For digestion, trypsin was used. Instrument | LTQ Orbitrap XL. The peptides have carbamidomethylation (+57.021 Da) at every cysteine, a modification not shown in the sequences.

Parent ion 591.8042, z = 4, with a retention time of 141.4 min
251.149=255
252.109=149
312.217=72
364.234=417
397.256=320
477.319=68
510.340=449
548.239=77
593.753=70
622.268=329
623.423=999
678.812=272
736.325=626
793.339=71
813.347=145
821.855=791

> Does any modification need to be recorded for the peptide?
No, there is none to report.

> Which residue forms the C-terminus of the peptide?
Lysine (K).

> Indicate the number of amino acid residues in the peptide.
20 amino acid residues.

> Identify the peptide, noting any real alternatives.
HNEEYERVEGLDNGVILHLK
Reliability: 99%

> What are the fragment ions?
| m/z | ion |
|---|---|
| 251.149 | internal-LH |
| 252.109 | b2 |
| 312.217 | y5(2+) |
| 364.234 | internal-ILH |
| 397.256 | y3 |
| 477.319 | internal-ILHL |
| 510.340 | y4 |
| 548.239 | b14(3+) |
| 593.753 | b9(2+) |
| 622.268 | b10(2+) |
| 623.423 | y5 |
| 678.812 | b11(2+) |
| 736.325 | b12(2+) |
| 793.339 | b13(2+) |
| 813.347 | b14-NH3(2+) |
| 821.855 | b14(2+) |

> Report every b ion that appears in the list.
b2, b9, b10, b11, b12, b13 and b14.